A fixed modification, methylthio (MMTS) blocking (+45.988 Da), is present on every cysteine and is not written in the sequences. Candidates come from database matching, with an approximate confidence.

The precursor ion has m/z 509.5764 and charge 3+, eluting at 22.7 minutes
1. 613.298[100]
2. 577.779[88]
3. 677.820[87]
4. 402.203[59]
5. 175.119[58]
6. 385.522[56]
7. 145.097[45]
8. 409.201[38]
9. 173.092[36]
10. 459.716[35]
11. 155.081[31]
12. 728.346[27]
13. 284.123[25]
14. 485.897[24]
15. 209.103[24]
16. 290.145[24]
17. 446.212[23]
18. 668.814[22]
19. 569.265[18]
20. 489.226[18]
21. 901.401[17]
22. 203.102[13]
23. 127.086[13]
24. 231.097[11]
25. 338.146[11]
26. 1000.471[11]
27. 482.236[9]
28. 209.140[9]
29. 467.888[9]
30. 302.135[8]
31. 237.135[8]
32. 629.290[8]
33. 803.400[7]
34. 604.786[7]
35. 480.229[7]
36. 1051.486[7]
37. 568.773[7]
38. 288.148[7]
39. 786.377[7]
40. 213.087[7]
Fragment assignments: y1 +R 175.119, y2 +D 290.145, y4 2+ +RE 288.148, y6 +VE 803.400, y6 2+ 402.203, y7 2+ +D 459.716, y9 2+ +HV 577.779, y10 2+ +A 613.298, y10 3+ 409.201, y11 2+ +E 677.820, y12 2+ +T 728.346, y12 3+ 485.897, b2 +AT 173.092, b3 +E 302.135, y6-NH3 786.377, y7-NH3 901.401, y8-NH3 1000.471, y9-H2O 2+ 568.773, y9-NH3 2+ 569.265, y10-NH3 2+ 604.786, y11-H2O 2+ 668.814, b2-H2O 155.081, b3-H2O 284.123, a2 145.097, int TE-CO 203.102, int AH 209.103, int HV-CO 209.140, int TE-H2O 213.087, int TE 231.097, int HV 237.135, int EAH 338.146
Peptide: ATEAHVDVEREDR, probability 99%
PTMs: none; Molecular formula: C61H99N21O25; Bond coverage: 9 of 12; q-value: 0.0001; Observed mass: 1525.707 Da; Order not fixed by the main ion series: H5-V6, V8-E9, R10-E11

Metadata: Organism: Marchantia polymorpha. Protease: trypsin. Tandem mass spectra were obtained on Orbitrap Exploris 480 by means of HCD fragmentation.